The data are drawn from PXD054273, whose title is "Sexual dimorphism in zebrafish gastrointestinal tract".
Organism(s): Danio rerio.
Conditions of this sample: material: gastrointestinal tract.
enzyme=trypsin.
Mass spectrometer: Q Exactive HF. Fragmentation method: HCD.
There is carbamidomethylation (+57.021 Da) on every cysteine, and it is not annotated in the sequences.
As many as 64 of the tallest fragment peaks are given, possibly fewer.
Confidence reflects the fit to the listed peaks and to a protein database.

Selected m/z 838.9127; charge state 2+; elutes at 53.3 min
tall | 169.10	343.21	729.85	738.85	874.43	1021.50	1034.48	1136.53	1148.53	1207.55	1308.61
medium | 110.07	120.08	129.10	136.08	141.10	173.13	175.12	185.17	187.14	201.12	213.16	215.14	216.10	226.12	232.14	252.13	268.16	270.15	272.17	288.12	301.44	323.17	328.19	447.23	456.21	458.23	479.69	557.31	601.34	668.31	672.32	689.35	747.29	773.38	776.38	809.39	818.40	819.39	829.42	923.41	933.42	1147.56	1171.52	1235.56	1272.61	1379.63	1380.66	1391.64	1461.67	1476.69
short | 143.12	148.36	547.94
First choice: SLPATADFTTDVDAPR, near certain, 99%
Modified residues: none | Calculated mass: 1675.8053 Da | Share of listed intensity explained: 59% | Cleavages seen: 14 of 15 | Protein match: Tenascin isoform X1 (tnca, A0AB32TRK9) | Taxon: Danio rerio | Precursor neutral mass: 1675.811 Da
Peak labels: y10 at 1136.53 | y14++ at 738.85 | y8 at 874.43 | y12 at 1308.61 | y9 at 1021.50 | PA internal at 169.10 | y11 at 1207.55 | y14-H2O++ at 729.85 | y3 at 343.21 | a2 at 173.13 | PATAD internal at 456.21 | y14 at 1476.69 | PAT internal at 270.15 | y7 at 773.38 | y1 at 175.12 | b2 at 201.12 | y2 at 272.17 | PA-CO internal at 141.10 | PAT-H2O internal at 252.13 | y13 at 1379.63 | y5 at 557.31 | y4 at 458.23 | TAD internal at 288.12 | imm(F) at 120.08 | y6 at 672.32